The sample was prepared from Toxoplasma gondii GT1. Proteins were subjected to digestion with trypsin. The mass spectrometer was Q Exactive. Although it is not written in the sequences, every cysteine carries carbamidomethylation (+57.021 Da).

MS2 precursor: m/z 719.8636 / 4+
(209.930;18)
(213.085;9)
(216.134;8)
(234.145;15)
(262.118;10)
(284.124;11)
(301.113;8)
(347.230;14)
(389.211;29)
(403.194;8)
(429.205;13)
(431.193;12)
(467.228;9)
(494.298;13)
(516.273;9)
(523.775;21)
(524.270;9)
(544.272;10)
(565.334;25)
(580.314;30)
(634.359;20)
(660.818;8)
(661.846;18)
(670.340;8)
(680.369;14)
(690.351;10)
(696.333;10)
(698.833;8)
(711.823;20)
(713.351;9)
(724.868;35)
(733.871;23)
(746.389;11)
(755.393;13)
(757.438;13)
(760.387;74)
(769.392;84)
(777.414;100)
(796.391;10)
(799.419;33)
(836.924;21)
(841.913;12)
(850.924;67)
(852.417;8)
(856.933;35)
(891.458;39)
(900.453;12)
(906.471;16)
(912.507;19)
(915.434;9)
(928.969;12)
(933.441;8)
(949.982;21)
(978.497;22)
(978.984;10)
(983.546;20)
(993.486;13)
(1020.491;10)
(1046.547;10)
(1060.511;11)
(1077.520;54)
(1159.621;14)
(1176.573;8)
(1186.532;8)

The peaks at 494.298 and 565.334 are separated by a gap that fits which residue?
The separation is 71.036, consistent with alanine (A) at residue mass 71.037.

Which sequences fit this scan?
KSVTENHHLIYGSAYVGENPDAFLSK
P(correct): 99%

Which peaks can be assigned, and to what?
777.414 y7; 769.392 b14 2+; 760.387 y7-NH3; 850.924 b15 2+; 1077.520 y10; 891.458 y8; 724.868 b13-H2O 2+; 580.314 b10 2+; 389.211 y7 2+; 565.334 y5; 733.871 b13 2+; 523.775 b9 2+; 661.846 b11 2+; 234.145 y2; 680.369 y6; 347.230 y3; 1159.621 b10; 993.486 b18 2+; 494.298 y4; 841.913 b15-H2O 2+; 928.969 b17 2+; 900.453 b16 2+; 431.193 int(PDAF); 284.124 int(PDA); 1060.511 y10-NH3; 1046.547 b9; 690.351 b12 2+; 1020.491 y9; 796.391 b7; 467.228 b8 2+; 915.434 b8-H2O; 213.085 int(PD); 933.441 b8; 1176.573 y11; 216.134 b2; 670.340 y12 2+; 301.113 int(GEN)

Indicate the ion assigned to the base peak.
Identity of m/z 777.414: y7 - the last 7 residues (PDAFLSK), charge 1+.

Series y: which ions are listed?
y2, y3, y4, y5, y6, y7, y8, y9, y10, y11 and y12.